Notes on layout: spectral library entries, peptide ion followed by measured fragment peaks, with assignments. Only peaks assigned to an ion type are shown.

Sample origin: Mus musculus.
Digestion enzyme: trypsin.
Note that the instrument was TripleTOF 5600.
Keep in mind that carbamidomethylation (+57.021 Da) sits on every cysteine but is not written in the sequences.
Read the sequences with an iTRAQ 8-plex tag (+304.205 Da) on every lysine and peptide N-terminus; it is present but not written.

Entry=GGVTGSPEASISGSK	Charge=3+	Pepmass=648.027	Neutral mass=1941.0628
Product m/z | INTENSITY | label
--- | --- | ---
199.108 | 17 | int. PE-28
227.102 | 38 | int. PE
305.211 | 6 | cleaved tag
362.233 | 15 | b1
419.254 | 25 | b2
451.317 | 20 | y1
490.329 | 22 | a3
518.319 | 37 | b3
538.355 | 14 | y2
595.370 | 44 | y3
601.364 | 8 | b4-18
619.363 | 13 | b4
664.387 | 6 | y4-18
676.393 | 30 | b5
682.401 | 93 | y4
735.432 | 24 | a6
745.416 | 53 | b6-18
763.425 | 100 | b6
795.488 | 9 | y5
882.522 | 11 | y6
989.515 | 30 | b8
1060.538 | 7 | b9
1129.586 | 50 | b10-18
1147.575 | 11 | b10
//
Confidence in the match: confident, 99%

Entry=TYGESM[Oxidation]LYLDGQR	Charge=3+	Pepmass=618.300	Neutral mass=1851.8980
Product m/z | INTENSITY | label
--- | --- | ---
136.075 | 79 | imm Y
175.120 | 58 | y1
360.199 | 100 | y3
406.257 | 31 | b1
475.229 | 31 | y4
569.320 | 27 | b2
588.311 | 66 | y5
626.347 | 34 | b3
751.379 | 74 | y6
755.383 | 47 | b4
824.398 | 34 | b5-18
842.428 | 21 | b5
864.453 | 38 | y7
989.445 | 16 | b6
//
Confidence in the match: fairly confident, 90%

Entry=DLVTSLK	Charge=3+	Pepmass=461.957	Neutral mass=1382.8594
Product m/z | INTENSITY | label
--- | --- | ---
305.211 | 17 | cleaved tag
420.238 | 100 | b1
451.316 | 71 | y1
533.322 | 62 | b2
564.402 | 11 | y2
715.430 | 9 | b4-18
//
Confidence in the match: confident, 99%

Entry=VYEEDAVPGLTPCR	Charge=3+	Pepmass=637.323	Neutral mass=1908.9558
Product m/z | INTENSITY | label
--- | --- | ---
136.076 | 9 | imm Y
155.082 | 18 | int. PG
175.119 | 16 | y1
258.091 | 9 | int. PC
268.167 | 7 | int. AVP
305.209 | 10 | cleaved tag
318.124 | 8 | y2-17
376.283 | 7 | a1
404.278 | 46 | b1
415.178 | 21 | y3-17
432.204 | 20 | y3
533.250 | 12 | y4
539.345 | 5 | a2
567.341 | 18 | b2
646.334 | 10 | y5
696.383 | 16 | b3
703.356 | 39 | y6
800.408 | 100 | y7
825.427 | 7 | b4
940.453 | 51 | b5
970.510 | 12 | y9
1011.485 | 24 | b6
1110.561 | 6 | b7
//
Confidence in the match: confident, 99%

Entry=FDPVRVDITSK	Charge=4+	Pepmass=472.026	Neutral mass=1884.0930
Product m/z | INTENSITY | label
--- | --- | ---
305.208 | 22 | cleaved tag
451.314 | 36 | y1
452.275 | 16 | b1
538.344 | 28 | y2
567.296 | 57 | b2
567.317 | 100 | b7^2
639.386 | 10 | y3
//
Confidence in the match: confident, 99%